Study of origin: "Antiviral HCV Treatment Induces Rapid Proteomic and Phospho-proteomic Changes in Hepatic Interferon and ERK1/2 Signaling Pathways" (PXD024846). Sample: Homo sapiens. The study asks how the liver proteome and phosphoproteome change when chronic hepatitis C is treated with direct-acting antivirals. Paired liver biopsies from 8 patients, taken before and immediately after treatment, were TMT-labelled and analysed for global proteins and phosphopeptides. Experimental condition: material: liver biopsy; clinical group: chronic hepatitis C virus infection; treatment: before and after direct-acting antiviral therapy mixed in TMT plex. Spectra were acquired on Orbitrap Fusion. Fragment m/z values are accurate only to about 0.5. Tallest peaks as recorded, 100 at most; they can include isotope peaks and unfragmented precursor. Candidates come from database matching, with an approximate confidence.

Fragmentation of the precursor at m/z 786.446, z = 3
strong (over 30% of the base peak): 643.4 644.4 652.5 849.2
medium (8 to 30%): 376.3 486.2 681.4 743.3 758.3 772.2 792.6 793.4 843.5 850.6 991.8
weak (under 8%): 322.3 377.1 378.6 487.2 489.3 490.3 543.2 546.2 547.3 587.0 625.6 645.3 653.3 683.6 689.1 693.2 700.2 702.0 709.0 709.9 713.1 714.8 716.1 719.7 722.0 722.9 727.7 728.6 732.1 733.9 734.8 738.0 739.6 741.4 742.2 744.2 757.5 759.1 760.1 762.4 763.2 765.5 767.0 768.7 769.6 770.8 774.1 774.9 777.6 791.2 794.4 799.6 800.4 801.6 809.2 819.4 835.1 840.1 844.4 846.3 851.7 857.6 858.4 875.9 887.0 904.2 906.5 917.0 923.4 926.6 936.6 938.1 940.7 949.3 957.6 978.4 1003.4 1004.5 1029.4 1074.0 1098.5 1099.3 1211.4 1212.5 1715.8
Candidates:
- [+229.1629]-QQPPLGPSSS[+79.9663]LLSLPGLK[+229.1629] (low)
- [+229.1629]-QQPPLGPSS[+79.9663]SLLSLPGLK[+229.1629] (very low)
- [+229.1629]-QQPPLGPS[+79.9663]SSLLSLPGLK[+229.1629] (very low)
Protein match: TBC1 domain family member 10B (TBC1D10B, Q4KMP7)
Position in protein: 649-666
Species: Homo sapiens
Ion assignments for the leading candidate:
643.4,y4
849.2,b14-H2O^2
644.4,y4 13C
652.5,b11-H3PO4^2
758.3,b12^2
486.2,b2
792.6,b13-H2O^2
843.5,y6
991.8,b17^2 or y17-H2O^2
376.3,y1
850.6,b6
844.4,y6 13C
487.2,b2 13C
733.9,y13-H3PO4^2
906.5,b15^2
709.0,b12-H3PO4^2
936.6,y16^2
489.3,y2
377.1,y1 13C
851.7,b6 13C